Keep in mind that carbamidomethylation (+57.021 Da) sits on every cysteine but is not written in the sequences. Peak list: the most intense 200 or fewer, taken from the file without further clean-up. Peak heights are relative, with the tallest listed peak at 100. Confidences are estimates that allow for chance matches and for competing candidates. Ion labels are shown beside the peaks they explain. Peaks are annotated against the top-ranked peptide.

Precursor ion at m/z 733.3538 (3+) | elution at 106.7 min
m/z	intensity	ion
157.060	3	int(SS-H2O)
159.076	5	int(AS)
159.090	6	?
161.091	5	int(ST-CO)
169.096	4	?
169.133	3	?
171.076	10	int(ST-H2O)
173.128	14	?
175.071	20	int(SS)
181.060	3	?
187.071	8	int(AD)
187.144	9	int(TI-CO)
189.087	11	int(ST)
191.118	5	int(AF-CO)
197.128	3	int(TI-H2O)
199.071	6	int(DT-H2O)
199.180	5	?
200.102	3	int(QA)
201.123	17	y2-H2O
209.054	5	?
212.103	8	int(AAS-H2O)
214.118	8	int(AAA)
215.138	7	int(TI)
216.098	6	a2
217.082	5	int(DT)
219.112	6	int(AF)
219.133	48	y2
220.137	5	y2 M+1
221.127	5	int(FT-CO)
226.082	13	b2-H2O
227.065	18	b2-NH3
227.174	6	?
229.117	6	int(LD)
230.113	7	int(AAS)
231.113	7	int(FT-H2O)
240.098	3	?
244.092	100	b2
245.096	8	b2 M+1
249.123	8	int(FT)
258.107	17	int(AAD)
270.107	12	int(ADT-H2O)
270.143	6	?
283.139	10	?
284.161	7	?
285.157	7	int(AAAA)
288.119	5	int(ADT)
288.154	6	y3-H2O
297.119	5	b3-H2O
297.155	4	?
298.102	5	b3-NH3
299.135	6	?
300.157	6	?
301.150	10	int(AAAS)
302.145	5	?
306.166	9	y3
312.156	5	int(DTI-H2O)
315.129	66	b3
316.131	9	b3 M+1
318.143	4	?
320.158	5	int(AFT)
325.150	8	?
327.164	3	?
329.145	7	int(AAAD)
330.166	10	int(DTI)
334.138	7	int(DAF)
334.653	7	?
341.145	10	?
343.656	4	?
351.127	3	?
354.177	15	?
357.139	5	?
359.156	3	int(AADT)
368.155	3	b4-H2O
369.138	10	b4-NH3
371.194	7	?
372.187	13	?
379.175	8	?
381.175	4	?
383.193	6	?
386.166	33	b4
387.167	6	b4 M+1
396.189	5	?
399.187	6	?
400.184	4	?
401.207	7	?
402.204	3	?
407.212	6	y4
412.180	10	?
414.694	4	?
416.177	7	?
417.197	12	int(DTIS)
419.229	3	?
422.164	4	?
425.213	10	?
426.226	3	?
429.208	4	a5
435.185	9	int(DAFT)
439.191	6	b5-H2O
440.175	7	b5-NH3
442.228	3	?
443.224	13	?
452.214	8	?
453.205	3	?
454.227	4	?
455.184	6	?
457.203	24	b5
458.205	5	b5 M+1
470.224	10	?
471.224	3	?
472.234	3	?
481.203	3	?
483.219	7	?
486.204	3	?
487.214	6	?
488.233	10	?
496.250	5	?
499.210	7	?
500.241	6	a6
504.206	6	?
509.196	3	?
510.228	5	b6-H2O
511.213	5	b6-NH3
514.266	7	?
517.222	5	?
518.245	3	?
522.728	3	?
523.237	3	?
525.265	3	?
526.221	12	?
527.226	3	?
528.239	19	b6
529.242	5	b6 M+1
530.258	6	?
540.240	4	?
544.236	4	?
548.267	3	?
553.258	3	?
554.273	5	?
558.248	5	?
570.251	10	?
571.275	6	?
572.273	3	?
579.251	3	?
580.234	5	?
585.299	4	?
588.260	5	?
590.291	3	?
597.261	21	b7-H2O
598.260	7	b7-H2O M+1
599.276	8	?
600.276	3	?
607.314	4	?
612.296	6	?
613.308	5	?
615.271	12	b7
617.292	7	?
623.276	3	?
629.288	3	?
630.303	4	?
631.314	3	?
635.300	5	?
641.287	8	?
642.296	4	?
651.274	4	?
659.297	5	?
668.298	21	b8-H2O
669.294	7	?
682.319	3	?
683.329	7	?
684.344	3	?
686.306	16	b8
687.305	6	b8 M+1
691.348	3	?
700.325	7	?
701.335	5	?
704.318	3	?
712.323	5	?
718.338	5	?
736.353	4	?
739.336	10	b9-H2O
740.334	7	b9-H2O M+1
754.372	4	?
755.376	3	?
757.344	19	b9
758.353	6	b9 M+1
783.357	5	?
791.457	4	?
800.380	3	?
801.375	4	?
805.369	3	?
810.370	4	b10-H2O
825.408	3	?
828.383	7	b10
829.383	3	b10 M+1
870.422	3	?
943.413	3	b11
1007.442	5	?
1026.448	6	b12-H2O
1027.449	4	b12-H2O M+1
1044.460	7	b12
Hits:
#1 DQAAAASAAADTISTLDAFTSSL [high]
Elemental formula: C92H148N24O38
Calculated monoisotopic mass: 2197.0386 Da
Precursor mass error: +0.4 ppm
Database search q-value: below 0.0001
Protein: Uncharacterized protein (PTTT1_LOCUS10776, A0A8J9S4S7)
Position in protein: 160-182
Organism: Phaeodactylum tricornutum
Precursor neutral mass: 2197.040 Da
Order not shown by the fragments: D1-Q2, I13-F19, S22-L23

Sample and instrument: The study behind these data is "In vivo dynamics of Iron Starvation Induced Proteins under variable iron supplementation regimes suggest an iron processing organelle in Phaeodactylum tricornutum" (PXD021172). The sample derives from Phaeodactylum tricornutum. The study follows the in vivo localisation of fluorescently tagged iron starvation induced proteins in the diatom Phaeodactylum tricornutum under different iron sources and iron status. A global proteomic analysis compared iron-deficient cells with iron-deficient cells exposed to the siderophore-analogue gallium-desferrichrome (Ga(III)-DFCH) to identify cellular responses to siderophores. Recorded for this sample: material: cells. The digest was prepared with trypsin. The instrument was Q Exactive Plus.